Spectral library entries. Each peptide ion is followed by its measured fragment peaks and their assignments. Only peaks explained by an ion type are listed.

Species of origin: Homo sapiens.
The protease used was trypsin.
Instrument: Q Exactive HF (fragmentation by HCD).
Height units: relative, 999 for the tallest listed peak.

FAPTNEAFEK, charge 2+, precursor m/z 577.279
1) mz:84.04; height:46; ann:Imm-E-H2O
2) mz:84.08; height:86; ann:Imm-K-NH3
3) mz:102.06; height:55; ann:Imm-E
4) mz:120.08; height:480; ann:Imm-F
5) mz:129.10; height:183; ann:y1-H2O
6) mz:130.09; height:68; ann:y1-NH3
7) mz:147.11; height:147; ann:y1
8) mz:171.11; height:99; ann:internal-PT-CO
9) mz:191.12; height:350; ann:a2
10) mz:199.11; height:84; ann:internal-PT
11) mz:219.11; height:171; ann:b2
12) mz:258.14; height:42; ann:y2-H2O
13) mz:276.15; height:35; ann:y2
14) mz:423.22; height:48; ann:y3
15) mz:442.19; height:38; ann:internal-PTNE
16) mz:459.22; height:39; ann:y8-H2O(2+)
17) mz:468.23; height:999; ann:y8(2+)
18) mz:494.26; height:61; ann:y4
19) mz:503.75; height:27; ann:y9(2+)
20) mz:623.30; height:36; ann:y5
21) mz:660.30; height:30; ann:b6
22) mz:737.34; height:166; ann:y6
23) mz:838.39; height:217; ann:y7
24) mz:935.44; height:378; ann:y8
25) mz:1006.48; height:29; ann:y9
Confidence in the match: confident